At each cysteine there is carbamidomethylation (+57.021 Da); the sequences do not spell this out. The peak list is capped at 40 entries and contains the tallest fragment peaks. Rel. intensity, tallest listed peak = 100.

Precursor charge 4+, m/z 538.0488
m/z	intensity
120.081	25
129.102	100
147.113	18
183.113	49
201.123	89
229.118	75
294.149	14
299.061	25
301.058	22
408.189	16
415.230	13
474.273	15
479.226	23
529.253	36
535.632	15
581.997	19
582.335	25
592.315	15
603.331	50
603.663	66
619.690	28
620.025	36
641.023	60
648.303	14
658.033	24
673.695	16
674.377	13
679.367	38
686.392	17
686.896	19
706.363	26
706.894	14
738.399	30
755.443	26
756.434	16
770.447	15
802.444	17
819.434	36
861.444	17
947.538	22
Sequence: LDLGFKEGQTIKLNIANM[Oxidation]K (firm)
Formula: C95H161N25O29S | Theoretical neutral mass: 2148.1613 Da | Bond coverage: 13 of 18 | Protein match: Adaptin ear-binding coat-associated protein 2 (NECAP2, Q9NVZ3) | Taxon: Homo sapiens | Stretches of unproven order: G4-F5, E7-I11
Peak labels:
ion	m/z
immonium F	120.081
y1-H2O	129.102
y1	147.113
a2	201.123
b2	229.118
y2	294.149
y3	408.189
y4-CH4SO	415.230
y8++	474.273
y4	479.226
y5	592.315
y16+++	603.331
y16+++ 13C	603.663
y17+++	641.023
b6	674.377
y18+++	679.367
y6	706.363
y13++	738.399
y7-CH4SO	755.443
y14-CH4SO++	770.447
y14++	802.444
y7	819.434
y8	947.538

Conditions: Material from Homo sapiens was analysed. Proteins were subjected to digestion with trypsin. Fragmentation technique: HCD.